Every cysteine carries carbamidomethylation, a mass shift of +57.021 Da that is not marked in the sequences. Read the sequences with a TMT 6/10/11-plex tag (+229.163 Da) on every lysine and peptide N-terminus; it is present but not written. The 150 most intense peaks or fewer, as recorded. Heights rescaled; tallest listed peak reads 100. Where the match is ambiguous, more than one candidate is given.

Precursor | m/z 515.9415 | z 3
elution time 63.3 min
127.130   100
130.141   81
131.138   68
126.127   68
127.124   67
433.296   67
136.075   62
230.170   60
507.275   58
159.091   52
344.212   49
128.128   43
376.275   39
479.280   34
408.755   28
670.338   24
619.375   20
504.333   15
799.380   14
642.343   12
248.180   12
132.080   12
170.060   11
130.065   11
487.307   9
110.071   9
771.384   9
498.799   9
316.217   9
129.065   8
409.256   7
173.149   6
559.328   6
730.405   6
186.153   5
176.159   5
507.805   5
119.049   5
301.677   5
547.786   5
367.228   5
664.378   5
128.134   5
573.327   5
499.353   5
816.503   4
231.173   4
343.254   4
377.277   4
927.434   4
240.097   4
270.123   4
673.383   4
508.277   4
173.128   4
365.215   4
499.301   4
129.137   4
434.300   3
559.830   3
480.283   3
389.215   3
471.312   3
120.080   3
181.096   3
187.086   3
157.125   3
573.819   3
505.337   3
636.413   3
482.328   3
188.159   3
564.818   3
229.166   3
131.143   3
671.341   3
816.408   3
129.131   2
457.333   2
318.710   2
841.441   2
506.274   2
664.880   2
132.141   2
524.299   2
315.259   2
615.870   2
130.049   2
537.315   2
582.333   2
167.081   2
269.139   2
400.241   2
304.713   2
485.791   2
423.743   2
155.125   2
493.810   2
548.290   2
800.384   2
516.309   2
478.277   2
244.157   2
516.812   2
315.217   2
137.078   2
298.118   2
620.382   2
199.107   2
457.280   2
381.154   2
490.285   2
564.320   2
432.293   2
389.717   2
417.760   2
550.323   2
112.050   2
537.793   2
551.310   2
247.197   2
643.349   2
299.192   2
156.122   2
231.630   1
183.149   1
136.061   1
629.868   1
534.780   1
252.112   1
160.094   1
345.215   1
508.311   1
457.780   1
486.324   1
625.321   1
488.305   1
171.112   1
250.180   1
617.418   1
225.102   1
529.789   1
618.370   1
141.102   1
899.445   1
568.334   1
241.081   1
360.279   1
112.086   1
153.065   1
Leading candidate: NYYEQWGK
Match confidence: 0.99
Elemental formula: C67[13C]8H106N14[15N]2O19; Theoretical neutral mass: 1544.8029 Da; Precursor error: -0.2 ppm; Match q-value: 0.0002; Protein match: Heterogeneous nuclear ribonucleoproteins A2/B1 (HNRNPA2B1, P22626); Position in protein: 39-46; Organism: Homo sapiens
Fragment assignments: 376.275 y1 | 433.296 y2 | 619.375 y3 | 344.212 b1 | 507.275 b2 | 670.338 b3 | 799.380 b4 | 927.434 b5 | 301.677 y3-NH3^2+ | 730.405 y4-NH3 | 316.217 a1 | 479.280 a2 | 642.343 a3 | 771.384 a4 | 899.445 a5 | 136.075 imm(Y) | 159.091 imm(W) | 230.170 intact tag | 126.127 tag reporter | 127.124 tag reporter | 127.130 tag reporter | 128.128 tag reporter | 128.134 tag reporter | 129.131 tag reporter | 129.137 tag reporter | 130.141 tag reporter | 131.138 tag reporter | 131.143 tag reporter | 132.141 tag reporter iso1 | 137.078 imm(Y) iso1 | 160.094 imm(W) iso1 | 231.173 intact tag iso1 | 345.215 b1 iso1 | 377.277 y1 iso1 | 434.300 y2 iso1 | 480.283 a2 iso1 | 508.277 b2 iso1 | 620.382 y3 iso1 | 643.349 a3 iso1 | 671.341 b3 iso1 | 800.384 b4 iso1

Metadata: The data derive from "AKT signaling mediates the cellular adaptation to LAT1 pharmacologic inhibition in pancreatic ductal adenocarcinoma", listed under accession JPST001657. The specimen is from Homo sapiens. The digestion used trypsin. Source instrument: Q Exactive.